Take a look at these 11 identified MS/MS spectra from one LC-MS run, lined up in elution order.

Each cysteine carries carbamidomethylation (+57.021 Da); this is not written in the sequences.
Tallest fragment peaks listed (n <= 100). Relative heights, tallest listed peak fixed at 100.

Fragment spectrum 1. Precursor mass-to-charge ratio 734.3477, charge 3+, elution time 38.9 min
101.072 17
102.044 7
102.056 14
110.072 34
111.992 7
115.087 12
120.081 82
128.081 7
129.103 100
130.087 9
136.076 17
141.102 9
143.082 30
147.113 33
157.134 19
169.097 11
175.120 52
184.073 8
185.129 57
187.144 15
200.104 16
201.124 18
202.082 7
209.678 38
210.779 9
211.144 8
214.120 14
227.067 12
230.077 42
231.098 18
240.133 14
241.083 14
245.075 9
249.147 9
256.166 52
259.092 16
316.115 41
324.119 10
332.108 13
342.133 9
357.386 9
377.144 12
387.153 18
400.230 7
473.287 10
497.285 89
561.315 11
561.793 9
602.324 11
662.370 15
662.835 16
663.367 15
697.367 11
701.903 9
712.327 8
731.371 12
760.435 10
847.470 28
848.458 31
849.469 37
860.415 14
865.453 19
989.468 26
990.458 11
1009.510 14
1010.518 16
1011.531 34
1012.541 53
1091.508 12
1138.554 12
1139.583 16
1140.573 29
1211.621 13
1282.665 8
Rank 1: EETLSEDMKEGSPAAEPPQR (confidence 90%)
Fragment ions:
101.07 → immonium Q
102.06 → a1
175.12 → y1
231.10 → a2
241.08 → b2-H2O
249.15 → y4^2+
259.09 → b2
342.13 → b3-H2O
400.23 → y3
497.29 → y4
697.37 → y6
865.45 → y8
1009.51 → y10
1010.52 → y10 isotope
1138.55 → y11

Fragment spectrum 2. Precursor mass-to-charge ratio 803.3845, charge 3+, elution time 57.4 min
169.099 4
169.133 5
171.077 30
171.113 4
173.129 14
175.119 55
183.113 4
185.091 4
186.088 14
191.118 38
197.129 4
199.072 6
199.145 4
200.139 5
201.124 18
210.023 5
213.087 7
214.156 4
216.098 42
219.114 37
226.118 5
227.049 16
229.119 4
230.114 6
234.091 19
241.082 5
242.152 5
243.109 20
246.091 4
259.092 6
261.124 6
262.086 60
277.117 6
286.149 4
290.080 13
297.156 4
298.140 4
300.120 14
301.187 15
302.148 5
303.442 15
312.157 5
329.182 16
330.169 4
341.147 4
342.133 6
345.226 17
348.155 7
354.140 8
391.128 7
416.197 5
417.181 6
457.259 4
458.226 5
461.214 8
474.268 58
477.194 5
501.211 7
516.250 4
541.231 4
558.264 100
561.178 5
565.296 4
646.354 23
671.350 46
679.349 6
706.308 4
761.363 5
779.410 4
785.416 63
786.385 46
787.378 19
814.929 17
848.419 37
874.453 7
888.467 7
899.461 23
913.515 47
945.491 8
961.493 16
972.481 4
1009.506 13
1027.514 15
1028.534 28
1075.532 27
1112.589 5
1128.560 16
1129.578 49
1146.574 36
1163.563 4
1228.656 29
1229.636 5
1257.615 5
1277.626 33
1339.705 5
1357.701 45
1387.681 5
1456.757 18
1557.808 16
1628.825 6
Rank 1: TCEGGQFATVEVTDKPVDEGLR (confidence 99%)
Fragment ions:
175.12 → y1
229.12 → y4-NH3^2+
234.09 → a2
243.11 → internal-GGQ
262.09 → b2
286.15 → y5-H2O^2+
312.16 → internal-PVD
345.23 → y3
391.13 → b3
457.26 → y8^2+
474.27 → y4
565.30 → y10^2+
679.35 → y12^2+
779.41 → y14^2+
785.42 → y7
814.93 → y15^2+
888.47 → y16^2+
913.52 → y8
972.48 → y18-NH3^2+
1009.51 → y19^2+
1028.53 → y9
1129.58 → y10
1228.66 → y11
1339.71 → y12-H2O
1357.70 → y12
1456.76 → y13
1557.81 → y14
1628.83 → y15
Another precursor seems to contribute: SGAIMANLSDTEIQR, charge 2, m/z 803.40; its peaks: b3 216.10, b4 329.18, y5 646.35, y8 961.49, y9 1075.53, y10 1146.57

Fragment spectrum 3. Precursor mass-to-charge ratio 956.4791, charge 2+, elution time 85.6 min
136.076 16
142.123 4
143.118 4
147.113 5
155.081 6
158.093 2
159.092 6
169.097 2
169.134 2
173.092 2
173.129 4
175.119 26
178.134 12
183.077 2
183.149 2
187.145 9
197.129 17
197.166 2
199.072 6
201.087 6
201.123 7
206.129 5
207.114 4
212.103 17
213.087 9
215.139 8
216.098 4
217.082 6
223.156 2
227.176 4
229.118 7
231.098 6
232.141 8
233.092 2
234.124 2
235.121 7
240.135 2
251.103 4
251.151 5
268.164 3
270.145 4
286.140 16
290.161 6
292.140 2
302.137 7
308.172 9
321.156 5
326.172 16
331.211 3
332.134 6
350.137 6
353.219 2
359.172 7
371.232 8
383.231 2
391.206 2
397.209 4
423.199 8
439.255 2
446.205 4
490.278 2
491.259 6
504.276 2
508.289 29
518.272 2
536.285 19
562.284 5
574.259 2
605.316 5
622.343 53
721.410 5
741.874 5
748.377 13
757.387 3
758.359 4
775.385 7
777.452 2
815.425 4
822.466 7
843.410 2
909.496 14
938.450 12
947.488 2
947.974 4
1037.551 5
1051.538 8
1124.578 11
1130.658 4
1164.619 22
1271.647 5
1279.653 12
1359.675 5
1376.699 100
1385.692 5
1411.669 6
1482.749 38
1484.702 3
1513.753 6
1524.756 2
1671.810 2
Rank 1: LDGLHPDLIYNVSWNR (confidence 99%)
Fragment ions:
136.08 → immonium Y
158.09 → y1-NH3
159.09 → immonium W
175.12 → y1
201.12 → a2
229.12 → b2
286.14 → b3
308.17 → internal-GLH
326.17 → internal-PDL
423.20 → internal-DGLH
439.26 → internal-PDLI
508.29 → a5
518.27 → b5-H2O
536.29 → b5
562.28 → y4
748.38 → b7
757.39 → y12^2+
758.36 → y6-NH3
775.39 → y6
938.45 → y7
947.49 → p-H2O^2+
947.97 → p-NH3^2+
1051.54 → y8
1164.62 → y9
1279.65 → y10
1359.68 → y11-NH3
1376.70 → y11
1513.75 → y12

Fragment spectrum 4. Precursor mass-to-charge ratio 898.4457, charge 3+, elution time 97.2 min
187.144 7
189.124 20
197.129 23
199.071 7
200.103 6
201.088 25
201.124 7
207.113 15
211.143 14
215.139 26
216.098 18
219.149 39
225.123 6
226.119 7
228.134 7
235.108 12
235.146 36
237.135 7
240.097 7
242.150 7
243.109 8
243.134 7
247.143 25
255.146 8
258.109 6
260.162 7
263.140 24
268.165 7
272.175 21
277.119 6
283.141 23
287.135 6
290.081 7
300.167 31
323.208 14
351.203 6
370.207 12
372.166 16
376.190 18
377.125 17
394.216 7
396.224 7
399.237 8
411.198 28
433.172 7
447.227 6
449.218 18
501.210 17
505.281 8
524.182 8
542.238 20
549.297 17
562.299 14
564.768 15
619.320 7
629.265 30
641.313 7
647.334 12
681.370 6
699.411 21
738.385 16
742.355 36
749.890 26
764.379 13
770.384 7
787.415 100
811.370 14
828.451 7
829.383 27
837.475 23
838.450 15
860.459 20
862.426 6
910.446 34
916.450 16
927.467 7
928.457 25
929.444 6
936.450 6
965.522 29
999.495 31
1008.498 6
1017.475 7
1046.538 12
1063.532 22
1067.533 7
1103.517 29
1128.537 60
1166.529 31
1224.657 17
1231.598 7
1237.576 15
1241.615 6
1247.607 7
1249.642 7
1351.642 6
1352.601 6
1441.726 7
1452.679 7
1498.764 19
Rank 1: YVWLVYEQNGPLKCDEPILSNR (confidence 90%)
Fragment ions:
235.15 → a2
263.14 → b2
268.17 → internal-GPL
376.19 → y3
399.24 → internal-VWL
449.22 → b3
562.30 → b4
699.41 → y6
749.89 → y13^2+
787.42 → b13-NH3^2+
828.45 → y7
862.43 → y15-NH3^2+
1008.50 → y17-NH3^2+
1063.53 → b8-H2O
1103.52 → y9
1231.60 → y10
1441.73 → y12
1498.76 → y13

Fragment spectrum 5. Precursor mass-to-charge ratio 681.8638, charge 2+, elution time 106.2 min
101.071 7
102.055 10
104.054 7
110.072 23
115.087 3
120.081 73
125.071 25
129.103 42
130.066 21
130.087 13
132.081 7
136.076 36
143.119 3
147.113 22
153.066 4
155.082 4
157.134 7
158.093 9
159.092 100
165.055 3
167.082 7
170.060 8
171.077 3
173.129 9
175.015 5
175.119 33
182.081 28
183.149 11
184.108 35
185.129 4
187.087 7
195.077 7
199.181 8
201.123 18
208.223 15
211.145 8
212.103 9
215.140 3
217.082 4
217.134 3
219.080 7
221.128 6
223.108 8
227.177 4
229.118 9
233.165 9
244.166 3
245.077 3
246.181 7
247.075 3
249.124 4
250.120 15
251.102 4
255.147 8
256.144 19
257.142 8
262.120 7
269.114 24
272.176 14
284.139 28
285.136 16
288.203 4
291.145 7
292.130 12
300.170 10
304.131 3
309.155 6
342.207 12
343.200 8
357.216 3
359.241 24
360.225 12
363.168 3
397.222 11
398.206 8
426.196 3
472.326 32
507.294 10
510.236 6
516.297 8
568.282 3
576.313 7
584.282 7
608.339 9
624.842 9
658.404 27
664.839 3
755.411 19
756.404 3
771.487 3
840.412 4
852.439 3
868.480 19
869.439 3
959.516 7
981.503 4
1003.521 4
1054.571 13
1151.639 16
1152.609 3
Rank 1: NPPWLFTFNVK (confidence 99%)
Fragment ions:
120.08 → immonium F
129.10 → y1-H2O
130.09 → y1-NH3
147.11 → y1
159.09 → immonium W
184.11 → a2
195.08 → b2-NH3
212.10 → b2
246.18 → y2
291.15 → b3-H2O
292.13 → b3-NH3
309.16 → b3
343.20 → y3-NH3
360.23 → y3
363.17 → internal-TFN
397.22 → internal-PWL
507.29 → y4
510.24 → internal-FTFN
576.31 → y9^2+
608.34 → y5
624.84 → y10^2+
755.41 → y6
868.48 → y7
1003.52 → b8
1054.57 → y8
1151.64 → y9

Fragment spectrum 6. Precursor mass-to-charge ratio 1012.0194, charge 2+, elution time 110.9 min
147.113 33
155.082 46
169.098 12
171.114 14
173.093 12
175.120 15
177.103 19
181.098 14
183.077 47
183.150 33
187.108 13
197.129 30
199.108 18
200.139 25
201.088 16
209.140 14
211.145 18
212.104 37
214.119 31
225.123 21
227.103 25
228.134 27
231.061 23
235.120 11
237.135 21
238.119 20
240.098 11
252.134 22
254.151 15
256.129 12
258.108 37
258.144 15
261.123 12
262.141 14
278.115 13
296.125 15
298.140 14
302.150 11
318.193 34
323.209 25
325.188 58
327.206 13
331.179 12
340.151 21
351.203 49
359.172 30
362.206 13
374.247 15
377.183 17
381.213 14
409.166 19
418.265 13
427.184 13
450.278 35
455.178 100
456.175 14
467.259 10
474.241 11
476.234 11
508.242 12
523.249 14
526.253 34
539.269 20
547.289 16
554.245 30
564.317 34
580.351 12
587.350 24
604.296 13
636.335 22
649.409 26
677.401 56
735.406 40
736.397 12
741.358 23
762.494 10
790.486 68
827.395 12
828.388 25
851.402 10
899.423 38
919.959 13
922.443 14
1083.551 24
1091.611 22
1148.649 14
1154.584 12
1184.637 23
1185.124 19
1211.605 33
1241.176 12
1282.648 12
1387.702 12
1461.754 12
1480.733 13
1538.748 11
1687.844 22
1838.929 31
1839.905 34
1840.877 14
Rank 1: [Gln->pyro-Glu]-QSPINIDEDLTQVNVNLK (confidence 90%)
Fragment ions:
147.11 → y1
278.12 → b3-H2O
296.13 → b3
523.25 → b5
587.35 → y5
636.34 → b6
1387.70 → y12

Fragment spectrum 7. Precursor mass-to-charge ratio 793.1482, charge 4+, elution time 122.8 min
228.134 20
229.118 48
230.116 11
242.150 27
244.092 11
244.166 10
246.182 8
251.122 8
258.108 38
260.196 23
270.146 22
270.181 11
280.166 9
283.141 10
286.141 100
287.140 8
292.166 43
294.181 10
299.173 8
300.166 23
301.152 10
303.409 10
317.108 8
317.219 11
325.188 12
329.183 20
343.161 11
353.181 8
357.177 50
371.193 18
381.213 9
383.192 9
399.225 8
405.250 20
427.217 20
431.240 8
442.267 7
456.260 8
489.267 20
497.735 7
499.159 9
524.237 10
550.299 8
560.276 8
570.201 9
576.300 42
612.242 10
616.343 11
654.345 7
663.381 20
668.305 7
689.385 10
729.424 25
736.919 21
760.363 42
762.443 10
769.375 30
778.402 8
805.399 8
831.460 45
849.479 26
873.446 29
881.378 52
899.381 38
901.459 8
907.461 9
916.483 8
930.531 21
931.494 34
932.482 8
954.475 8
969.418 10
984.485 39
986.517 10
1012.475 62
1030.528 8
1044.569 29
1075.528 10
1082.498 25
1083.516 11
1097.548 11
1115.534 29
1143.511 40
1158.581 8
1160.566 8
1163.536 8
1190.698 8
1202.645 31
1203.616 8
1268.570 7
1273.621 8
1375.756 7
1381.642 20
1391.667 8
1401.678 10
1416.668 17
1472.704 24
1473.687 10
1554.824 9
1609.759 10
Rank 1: RSYSSSSGSLMPSLENLDLSQVAAISNDLK (confidence 90%)
Fragment ions:
242.15 → internal-VAA
260.20 → y2
299.17 → internal-QVA
317.11 → internal-SND
329.18 → internal-LSQ
343.16 → internal-NLD
357.18 → internal-LEN
427.22 → internal-PSLE
489.27 → y4
497.74 → b10-H2O^2+
576.30 → y5
654.35 → internal-PSLENL
668.31 → b6
689.39 → y6
831.46 → y8
881.38 → b9-H2O
899.38 → b9
930.53 → y9
1012.48 → b10
1143.51 → b11

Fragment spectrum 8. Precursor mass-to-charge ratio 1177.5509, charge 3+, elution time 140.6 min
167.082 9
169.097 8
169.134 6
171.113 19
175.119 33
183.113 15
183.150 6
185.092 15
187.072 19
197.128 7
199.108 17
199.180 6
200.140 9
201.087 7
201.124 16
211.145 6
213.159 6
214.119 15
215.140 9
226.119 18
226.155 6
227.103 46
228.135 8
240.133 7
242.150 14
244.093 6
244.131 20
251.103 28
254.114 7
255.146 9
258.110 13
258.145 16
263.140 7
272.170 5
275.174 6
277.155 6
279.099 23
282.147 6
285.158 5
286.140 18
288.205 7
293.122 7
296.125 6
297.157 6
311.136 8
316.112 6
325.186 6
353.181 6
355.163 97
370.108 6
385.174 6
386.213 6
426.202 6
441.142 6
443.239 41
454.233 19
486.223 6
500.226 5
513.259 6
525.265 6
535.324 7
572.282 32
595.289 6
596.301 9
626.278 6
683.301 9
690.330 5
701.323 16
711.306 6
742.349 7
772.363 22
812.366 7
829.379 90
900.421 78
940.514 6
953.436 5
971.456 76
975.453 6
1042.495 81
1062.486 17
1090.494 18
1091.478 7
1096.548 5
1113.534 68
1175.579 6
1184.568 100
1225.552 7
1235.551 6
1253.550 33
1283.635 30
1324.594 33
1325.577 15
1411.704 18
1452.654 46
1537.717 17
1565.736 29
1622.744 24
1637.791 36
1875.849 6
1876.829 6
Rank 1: DYLGDFIEHYAQLGPSSPEQVAAAAAGAEEGGGPR (confidence 99%)
Fragment ions:
167.08 → internal-PS-H2O
171.11 → internal-LG
175.12 → y1
185.09 → internal-PS
187.07 → internal-EG
199.11 → internal-PE-CO
200.14 → internal-QV-CO
201.09 → internal-AE
214.12 → internal-AAA
227.10 → internal-PE
228.14 → internal-QV
242.15 → internal-QL
244.09 → internal-EGG
251.10 → a2
255.15 → y2-NH3
258.11 → internal-EQ
272.17 → y2
277.16 → internal-YL
279.10 → b2
285.16 → internal-AAAA
286.14 → internal-LGD
316.11 → internal-EEG
355.16 → internal-PEQ
386.21 → y4
443.24 → y5
454.23 → internal-PEQV
486.22 → y11^2+
500.23 → internal-HYAQ
525.27 → internal-PEQVA
572.28 → y6
626.28 → internal-PSSPEQ
683.30 → y7-H2O
701.32 → y7
711.31 → b6
772.36 → y8
812.37 → y9-NH3
829.38 → y9
900.42 → y10
953.44 → b8
971.46 → y11
1042.50 → y12
1062.49 → a9
1090.49 → b9
1113.53 → y13
1184.57 → y14
1225.55 → a10
1235.55 → b10-H2O
1253.55 → b10
1283.64 → y15
1324.59 → b11
1411.70 → y16
1452.65 → b12
1565.74 → b13
1622.74 → b14
1637.79 → y18
1875.85 → b17-H2O
1876.83 → b17-NH3

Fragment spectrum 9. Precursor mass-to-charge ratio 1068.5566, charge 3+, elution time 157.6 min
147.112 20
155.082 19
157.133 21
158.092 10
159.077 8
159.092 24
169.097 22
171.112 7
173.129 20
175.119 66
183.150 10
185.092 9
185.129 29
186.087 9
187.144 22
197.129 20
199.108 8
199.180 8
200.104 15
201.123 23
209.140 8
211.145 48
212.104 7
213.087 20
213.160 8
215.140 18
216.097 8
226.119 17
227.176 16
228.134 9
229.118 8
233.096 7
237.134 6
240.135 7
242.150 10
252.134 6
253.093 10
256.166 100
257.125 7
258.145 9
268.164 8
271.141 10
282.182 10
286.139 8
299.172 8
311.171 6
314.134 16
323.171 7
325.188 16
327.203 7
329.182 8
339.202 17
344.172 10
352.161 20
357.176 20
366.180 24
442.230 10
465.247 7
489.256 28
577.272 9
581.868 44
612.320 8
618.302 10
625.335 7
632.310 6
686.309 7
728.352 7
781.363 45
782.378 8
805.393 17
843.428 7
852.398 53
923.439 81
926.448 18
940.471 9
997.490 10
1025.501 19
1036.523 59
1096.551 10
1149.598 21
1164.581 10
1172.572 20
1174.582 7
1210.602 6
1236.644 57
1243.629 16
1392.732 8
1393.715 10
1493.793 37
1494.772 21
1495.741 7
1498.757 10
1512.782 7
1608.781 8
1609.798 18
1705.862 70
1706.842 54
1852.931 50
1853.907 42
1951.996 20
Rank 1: AALAGGTTMILDHVFPDTGVSLLAAYEQWR (confidence 99%)
Fragment ions:
157.13 → internal-AL-CO
158.09 → y1-NH3
159.08 → internal-GT
159.09 → immonium W
173.13 → internal-SL-CO
175.12 → y1
185.09 → internal-PD-CO
185.13 → internal-AL
186.09 → internal-AGG
199.18 → internal-IL-CO
201.12 → internal-SL
209.14 → internal-HV-CO
213.09 → internal-PD
216.10 → internal-GGT
227.18 → internal-IL
229.12 → internal-LD
233.10 → internal-TM
237.13 → internal-HV
240.14 → internal-TGV-H2O
242.15 → internal-LAG
253.09 → internal-DH
256.17 → b3
258.15 → internal-TGV
299.17 → internal-LAGG
314.13 → internal-PDT
327.20 → b4
344.17 → y2-NH3
352.16 → internal-DHV
366.18 → internal-LDH
465.25 → internal-LDHV
489.26 → y3
618.30 → y4
625.34 → b8-H2O
781.36 → y5
852.40 → y6
923.44 → y7
1036.52 → y8
1149.60 → y9
1236.64 → y10
1392.73 → y12
1493.79 → y13
1498.76 → b15
1705.86 → y15
1852.93 → y16
1952.00 → y17

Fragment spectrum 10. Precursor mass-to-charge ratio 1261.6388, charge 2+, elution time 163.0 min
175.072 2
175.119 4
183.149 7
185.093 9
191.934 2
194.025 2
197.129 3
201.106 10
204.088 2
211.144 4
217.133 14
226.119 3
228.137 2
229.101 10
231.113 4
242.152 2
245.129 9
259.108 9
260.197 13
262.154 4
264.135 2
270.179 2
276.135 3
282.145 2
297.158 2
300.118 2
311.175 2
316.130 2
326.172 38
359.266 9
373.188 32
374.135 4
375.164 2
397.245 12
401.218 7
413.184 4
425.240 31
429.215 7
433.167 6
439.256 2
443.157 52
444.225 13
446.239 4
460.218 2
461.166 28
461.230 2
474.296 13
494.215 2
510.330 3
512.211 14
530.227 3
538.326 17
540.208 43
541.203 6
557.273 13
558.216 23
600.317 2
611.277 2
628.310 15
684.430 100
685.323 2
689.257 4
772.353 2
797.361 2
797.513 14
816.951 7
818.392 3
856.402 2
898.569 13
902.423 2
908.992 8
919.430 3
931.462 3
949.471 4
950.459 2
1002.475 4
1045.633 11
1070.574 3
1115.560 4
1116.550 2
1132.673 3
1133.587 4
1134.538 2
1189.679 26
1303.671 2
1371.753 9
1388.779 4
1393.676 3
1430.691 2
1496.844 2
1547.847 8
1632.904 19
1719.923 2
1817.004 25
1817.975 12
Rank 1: QFDSPMPSPFQAGSFTLPLDVIK (confidence 99%)
Fragment ions:
183.15 → internal-LP-CO
185.09 → internal-SP
201.11 → internal-PM-CO
211.14 → internal-LP
217.13 → internal-PF-CO
229.10 → internal-PM
245.13 → internal-PF
259.11 → b2-NH3
260.20 → y2
264.14 → internal-PSP-H2O
276.14 → b2
282.15 → internal-PSP
300.12 → internal-DSP
326.17 → internal-PLD
359.27 → y3
373.19 → internal-PFQ
374.14 → b3-NH3
413.18 → internal-SPMP
425.24 → internal-PLDV
429.22 → internal-PSPF
439.26 → internal-LPLD
444.23 → internal-PFQA
460.22 → internal-SPFQ
461.17 → b4-NH3
474.30 → y4
538.33 → internal-PLDVI
557.27 → internal-PSPFQ
558.22 → b5-NH3
628.31 → internal-PSPFQA
684.43 → y6
689.26 → b6-NH3
797.51 → y7
816.95 → y15^2+
898.57 → y8
908.99 → y17^2+
1045.63 → y9
1115.56 → y21-NH3^2+
1132.67 → y10
1189.68 → y11
1371.75 → y13-NH3
1388.78 → y13
1632.90 → y15
1719.92 → y16
1817.00 → y17

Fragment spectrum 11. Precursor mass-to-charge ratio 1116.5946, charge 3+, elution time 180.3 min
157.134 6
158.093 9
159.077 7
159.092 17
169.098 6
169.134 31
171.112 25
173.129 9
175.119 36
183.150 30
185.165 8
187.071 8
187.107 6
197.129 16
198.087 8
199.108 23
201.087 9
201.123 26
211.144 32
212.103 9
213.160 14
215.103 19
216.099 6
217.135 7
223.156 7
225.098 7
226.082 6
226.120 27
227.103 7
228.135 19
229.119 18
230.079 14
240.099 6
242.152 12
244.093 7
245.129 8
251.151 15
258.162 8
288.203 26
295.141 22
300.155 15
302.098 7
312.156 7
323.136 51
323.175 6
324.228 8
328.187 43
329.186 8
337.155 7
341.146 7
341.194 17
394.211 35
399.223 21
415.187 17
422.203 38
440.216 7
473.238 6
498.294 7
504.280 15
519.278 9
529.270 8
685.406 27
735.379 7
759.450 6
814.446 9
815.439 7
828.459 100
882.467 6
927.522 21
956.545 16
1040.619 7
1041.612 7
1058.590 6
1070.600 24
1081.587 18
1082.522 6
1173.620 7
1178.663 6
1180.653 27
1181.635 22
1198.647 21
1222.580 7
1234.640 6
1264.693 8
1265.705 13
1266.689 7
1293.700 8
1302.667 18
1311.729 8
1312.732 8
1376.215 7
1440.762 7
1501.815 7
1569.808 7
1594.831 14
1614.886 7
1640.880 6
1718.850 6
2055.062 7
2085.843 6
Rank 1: [Gln->pyro-Glu]-QNPVPILHGAAVLADDLAEELQNKPLNSEIR (confidence 99%)
Fragment ions:
158.09 → y1-NH3
175.12 → y1
198.09 → a2
226.08 → b2
242.15 → internal-AAV
288.20 → y2
295.14 → a3
300.16 → internal-LAD
302.10 → internal-ADD
323.14 → b3
324.23 → internal-PIL
394.21 → a4
399.22 → internal-VLAD
422.20 → b4
504.28 → y4
828.46 → y7
882.47 → b8
956.55 → y8
1070.60 → y9
1081.59 → b11
1180.65 → b12
1181.64 → y10-NH3
1198.65 → y10
1311.73 → y11
1312.73 → y11 isotope
1440.76 → y12
1569.81 → y13
1594.83 → b16
1640.88 → y14
2055.06 → y18

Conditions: Source organism: Felis catus. Sample conditions: material: brain tissue; health: healthy. Proteins were cut into peptides with trypsin. Spectra were acquired by HCD fragmentation; the instrument was Q Exactive HF.